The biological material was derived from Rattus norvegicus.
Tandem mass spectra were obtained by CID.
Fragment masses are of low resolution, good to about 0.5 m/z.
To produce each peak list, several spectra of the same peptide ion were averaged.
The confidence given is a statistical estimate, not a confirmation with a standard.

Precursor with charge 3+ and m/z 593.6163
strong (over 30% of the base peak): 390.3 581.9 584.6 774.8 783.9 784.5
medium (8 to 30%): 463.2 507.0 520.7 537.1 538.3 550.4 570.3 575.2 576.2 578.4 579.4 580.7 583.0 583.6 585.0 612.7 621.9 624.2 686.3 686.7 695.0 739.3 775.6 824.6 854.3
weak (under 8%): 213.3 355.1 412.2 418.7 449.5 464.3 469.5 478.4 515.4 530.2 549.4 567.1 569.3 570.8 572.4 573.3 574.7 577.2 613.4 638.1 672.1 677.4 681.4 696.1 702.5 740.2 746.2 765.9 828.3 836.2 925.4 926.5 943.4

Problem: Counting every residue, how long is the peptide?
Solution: Residue count: 14.

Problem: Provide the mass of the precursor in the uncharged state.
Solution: It is 1777.827 Da, since (m/z − 1.00728) × 3 gives that value.

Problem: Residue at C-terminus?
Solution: R = arginine.

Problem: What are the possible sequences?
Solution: LVYREYTDDSFTNR (firm)

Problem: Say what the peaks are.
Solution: 783.9 = y12++, 774.8 = y12-H2O++, 390.3 = y3, 621.9 = b10++, 537.1 = y4, 578.4 = b9++, 624.2 = y5 or y10++, 739.3 = y6, 520.7 = b8++, 824.6 = y13-H2O++ or b6, 686.3 = b11-H2O++, 854.3 = y7, 612.7 = b10-H2O++, 463.2 = b7++, 740.2 = y6 M+1, 702.5 = y11++, 925.4 = b7, 478.4 = y8++, 213.3 = b2, 926.5 = b7 M+1

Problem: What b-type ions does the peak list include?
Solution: b2, b7, b8, b9 and b10.

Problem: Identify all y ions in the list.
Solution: y3, y4, y6, y7, y8, y11 and y12.

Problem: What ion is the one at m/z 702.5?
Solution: The peak at m/z 702.5 is the ion y11++, which here means the last 11 residues (REYTDDSFTNR), charge 2+.

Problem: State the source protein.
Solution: Ceruloplasmin (Cp, P13635), residues 422 to 435.